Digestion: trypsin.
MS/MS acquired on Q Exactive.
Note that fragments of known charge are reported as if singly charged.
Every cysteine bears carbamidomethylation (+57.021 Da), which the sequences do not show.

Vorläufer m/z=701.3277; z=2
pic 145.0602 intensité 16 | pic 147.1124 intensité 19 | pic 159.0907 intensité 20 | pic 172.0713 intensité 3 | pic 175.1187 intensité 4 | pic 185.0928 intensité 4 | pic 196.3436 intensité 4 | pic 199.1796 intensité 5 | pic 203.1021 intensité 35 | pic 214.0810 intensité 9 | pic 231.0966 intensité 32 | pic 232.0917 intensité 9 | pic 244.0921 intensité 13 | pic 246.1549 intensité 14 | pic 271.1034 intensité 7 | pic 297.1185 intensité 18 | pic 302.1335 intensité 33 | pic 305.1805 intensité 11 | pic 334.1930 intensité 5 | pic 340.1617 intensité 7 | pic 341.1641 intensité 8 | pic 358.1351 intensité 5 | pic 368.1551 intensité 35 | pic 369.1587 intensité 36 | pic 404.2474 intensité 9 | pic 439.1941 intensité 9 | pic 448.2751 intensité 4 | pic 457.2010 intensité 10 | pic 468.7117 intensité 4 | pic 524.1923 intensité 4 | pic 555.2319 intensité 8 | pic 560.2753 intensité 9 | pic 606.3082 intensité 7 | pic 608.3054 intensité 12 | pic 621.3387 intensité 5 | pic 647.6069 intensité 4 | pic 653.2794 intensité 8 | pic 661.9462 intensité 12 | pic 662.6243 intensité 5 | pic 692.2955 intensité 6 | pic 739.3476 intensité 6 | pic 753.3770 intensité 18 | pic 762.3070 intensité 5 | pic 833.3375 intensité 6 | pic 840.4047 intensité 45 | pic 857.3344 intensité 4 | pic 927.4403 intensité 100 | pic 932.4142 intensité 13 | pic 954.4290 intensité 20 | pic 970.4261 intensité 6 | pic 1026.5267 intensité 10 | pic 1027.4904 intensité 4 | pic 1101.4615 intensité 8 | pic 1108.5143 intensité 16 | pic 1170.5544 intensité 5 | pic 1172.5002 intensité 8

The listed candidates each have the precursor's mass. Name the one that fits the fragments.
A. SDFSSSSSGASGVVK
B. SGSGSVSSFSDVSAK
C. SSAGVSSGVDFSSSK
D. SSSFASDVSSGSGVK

B

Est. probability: 0.99
Annotated peaks: {"b(2)": 145.06, "y(1)": 147.11, "b(3)-H2O": 214.08, "b(3)": 232.09, "b(4)-H2O": 271.10, "internal SDV": 302.13, "y(3)": 305.18, "b(5)-H2O": 358.14, "y(4)": 404.25, "b(6)-H2O": 457.20, "y(6)": 606.31, "y(7)": 753.38, "y(8)": 840.40, "y(9)": 927.44, "y(12)": 1170.55}